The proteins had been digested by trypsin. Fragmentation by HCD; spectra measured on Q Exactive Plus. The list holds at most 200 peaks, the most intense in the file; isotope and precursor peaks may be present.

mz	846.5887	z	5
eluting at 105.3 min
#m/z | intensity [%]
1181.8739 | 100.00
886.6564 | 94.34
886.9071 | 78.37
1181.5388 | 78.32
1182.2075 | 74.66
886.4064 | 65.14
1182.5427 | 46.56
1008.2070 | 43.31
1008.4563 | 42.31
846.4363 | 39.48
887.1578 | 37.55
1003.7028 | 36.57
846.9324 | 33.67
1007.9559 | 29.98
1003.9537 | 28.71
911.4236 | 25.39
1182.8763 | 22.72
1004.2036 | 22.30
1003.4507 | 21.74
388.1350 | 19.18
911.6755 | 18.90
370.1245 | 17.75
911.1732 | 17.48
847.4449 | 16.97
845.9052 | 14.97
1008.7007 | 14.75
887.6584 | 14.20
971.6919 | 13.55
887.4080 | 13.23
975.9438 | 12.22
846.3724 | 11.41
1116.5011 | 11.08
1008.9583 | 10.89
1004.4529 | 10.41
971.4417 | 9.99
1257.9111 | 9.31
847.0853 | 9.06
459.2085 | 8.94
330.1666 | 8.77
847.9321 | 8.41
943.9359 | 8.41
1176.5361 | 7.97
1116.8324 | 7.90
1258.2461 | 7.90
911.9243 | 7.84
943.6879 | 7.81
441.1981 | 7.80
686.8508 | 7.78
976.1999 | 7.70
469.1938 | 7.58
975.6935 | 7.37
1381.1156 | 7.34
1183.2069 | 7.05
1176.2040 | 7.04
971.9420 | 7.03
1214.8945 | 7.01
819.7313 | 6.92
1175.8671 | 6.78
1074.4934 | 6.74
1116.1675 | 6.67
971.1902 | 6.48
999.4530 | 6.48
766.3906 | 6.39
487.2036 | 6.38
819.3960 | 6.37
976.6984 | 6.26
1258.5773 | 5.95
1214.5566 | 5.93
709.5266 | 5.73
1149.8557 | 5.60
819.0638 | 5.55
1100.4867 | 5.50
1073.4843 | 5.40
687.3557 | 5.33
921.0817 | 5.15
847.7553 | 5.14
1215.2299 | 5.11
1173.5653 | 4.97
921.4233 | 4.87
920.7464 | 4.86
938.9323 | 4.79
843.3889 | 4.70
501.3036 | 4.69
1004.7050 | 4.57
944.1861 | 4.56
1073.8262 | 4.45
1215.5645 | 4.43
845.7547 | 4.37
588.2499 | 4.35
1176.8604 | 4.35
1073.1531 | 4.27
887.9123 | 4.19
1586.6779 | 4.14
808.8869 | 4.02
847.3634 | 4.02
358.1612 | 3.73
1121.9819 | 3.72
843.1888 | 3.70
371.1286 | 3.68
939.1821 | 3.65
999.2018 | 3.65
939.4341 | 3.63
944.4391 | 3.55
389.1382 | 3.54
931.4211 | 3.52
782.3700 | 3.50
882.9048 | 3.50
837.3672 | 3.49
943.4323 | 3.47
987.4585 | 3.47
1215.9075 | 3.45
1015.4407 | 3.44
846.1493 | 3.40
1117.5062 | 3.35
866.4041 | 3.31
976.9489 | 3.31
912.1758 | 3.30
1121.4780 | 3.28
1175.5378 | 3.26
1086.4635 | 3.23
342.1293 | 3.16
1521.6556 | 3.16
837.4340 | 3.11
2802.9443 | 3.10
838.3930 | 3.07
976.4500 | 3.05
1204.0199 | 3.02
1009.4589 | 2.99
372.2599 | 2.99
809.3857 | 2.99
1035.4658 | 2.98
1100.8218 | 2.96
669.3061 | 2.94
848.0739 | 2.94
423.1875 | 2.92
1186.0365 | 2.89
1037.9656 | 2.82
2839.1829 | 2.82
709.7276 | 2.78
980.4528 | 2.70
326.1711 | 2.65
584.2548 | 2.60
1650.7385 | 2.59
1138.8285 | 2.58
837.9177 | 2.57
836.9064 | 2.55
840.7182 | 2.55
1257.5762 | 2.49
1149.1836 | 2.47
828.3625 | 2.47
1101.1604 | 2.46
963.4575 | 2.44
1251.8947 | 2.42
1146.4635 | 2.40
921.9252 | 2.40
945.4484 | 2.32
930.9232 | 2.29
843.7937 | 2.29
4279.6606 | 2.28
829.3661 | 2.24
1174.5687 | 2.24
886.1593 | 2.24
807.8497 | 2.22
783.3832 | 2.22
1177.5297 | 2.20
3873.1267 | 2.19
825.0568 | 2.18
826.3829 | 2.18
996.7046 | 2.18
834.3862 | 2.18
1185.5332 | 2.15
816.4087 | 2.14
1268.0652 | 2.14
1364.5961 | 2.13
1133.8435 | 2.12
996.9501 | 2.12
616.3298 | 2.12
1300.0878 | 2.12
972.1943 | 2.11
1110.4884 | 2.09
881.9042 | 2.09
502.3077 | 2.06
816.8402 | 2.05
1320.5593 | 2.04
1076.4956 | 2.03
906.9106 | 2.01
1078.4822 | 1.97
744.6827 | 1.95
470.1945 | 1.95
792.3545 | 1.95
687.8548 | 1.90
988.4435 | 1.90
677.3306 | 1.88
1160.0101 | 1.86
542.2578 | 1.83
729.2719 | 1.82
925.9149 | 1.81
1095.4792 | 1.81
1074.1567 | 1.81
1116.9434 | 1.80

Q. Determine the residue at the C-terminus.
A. Lysine (K)

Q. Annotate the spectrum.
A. 372.2599 y3, 501.3036 y4, 616.3298 y5, 816.4087 y7, 1074.4934 y9, 1173.5653 y10, 686.8508 y12²⁺, 808.8869 y14²⁺, 866.4041 y15²⁺, 930.9232 y16²⁺, 980.4528 y17²⁺, 1037.9656 y18²⁺, 1095.4792 y19²⁺, 1160.0101 y20²⁺, 920.7464 y24³⁺, 1073.1531 y28³⁺, 1116.1675 y29³⁺, 1149.1836 y30³⁺, 1181.5388 y31³⁺, 1214.5566 y32³⁺, 1257.5762 y33³⁺, 826.3829 y36⁵⁺, 330.1666 b3, 459.2085 b4, 588.2499 b5, 971.4417 y17-H2O²⁺, 441.1981 b4-H2O, 669.3061 b6-H2O, 843.1888 parent-NH3⁵⁺, 326.1711 int. EVP, 358.1612 int. VEE, 370.1245 int. EEE-H2O, 388.1350 int. EEE, 487.2036 int. VEEE, 584.2548 int. PVEEE, 371.1286 int. EEE-H2O 13C, 389.1382 int. EEE 13C, 502.3077 y4 13C, 687.3557 y12²⁺ 13C, 687.8548 y12²⁺ 13C2, 809.3857 y14²⁺ 13C, 843.3889 parent-NH3⁵⁺ 13C, 921.0817 y24³⁺ 13C, 921.4233 y24³⁺ 13C2, 931.4211 y16²⁺ 13C, 971.9420 y17-H2O²⁺ 13C, 1073.4843 y28³⁺ 13C, 1073.8262 y28³⁺ 13C2, 1074.1567 y28³⁺ 13C3, 1116.5011 y29³⁺ 13C, 1116.8324 y29³⁺ 13C2, 1174.5687 y10 13C, 1181.8739 y31³⁺ 13C, 1182.2075 y31³⁺ 13C2, 1182.5427 y31³⁺ 13C3, 1214.8945 y32³⁺ 13C, 1215.2299 y32³⁺ 13C2, 1215.5645 y32³⁺ 13C3, 1257.9111 y33³⁺ 13C, 1258.2461 y33³⁺ 13C2, 1258.5773 y33³⁺ 13C3

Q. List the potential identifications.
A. TVEEEVPVEEEAKPEKSEDDVEDEDAKVEEAEDEKPK (firm, 99%)